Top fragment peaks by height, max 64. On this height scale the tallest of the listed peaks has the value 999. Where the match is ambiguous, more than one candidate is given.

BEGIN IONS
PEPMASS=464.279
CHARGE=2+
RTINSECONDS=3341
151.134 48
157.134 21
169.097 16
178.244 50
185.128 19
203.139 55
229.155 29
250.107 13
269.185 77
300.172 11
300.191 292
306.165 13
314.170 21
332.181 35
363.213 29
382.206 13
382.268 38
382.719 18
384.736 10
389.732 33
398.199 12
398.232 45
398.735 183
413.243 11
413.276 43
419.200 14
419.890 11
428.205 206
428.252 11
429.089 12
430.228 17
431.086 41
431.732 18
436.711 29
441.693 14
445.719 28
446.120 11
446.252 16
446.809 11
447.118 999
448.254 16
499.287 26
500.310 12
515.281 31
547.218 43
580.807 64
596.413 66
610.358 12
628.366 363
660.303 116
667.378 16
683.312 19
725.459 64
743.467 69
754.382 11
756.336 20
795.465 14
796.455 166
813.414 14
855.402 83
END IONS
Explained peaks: {"y2-H2O": 185.128, "y2": 203.139, "y3": 300.191, "b3-NH3": 314.170, "b7²⁺": 363.213, "b8²⁺": 398.735, "y4": 413.276, "b4": 428.252, "y5": 500.310, "b5": 515.281, "b6-H2O": 610.358, "b6": 628.366, "y7": 725.459, "b8": 796.455}
Rank 1: TTKPSLPAI, secure, 98%
Elemental formula: C42H74N10O13
Theoretical neutral mass: 926.5437 Da
Explained intensity: 34%
Cleavages seen: 6 of 8
From protein: Lysophosphatidic acid receptor 4 (LPAR4, Q99677)
Location: 341-349
Species: Homo sapiens

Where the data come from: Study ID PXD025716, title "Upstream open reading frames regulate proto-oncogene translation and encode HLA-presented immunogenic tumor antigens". The biological material was derived from Homo sapiens. Experimental condition: material: CD34-enriched hematopoietic progenitor cells from mobilized blood; clinical group: benign (no hematological malignancy); extract: HLA class I peptides (W6/32 immunoaffinity); method: nano-LC-MS/MS, Orbitrap Fusion Lumos, CID, positive. The peptides were not produced by a protease digestion step. Fragmentation used: CID.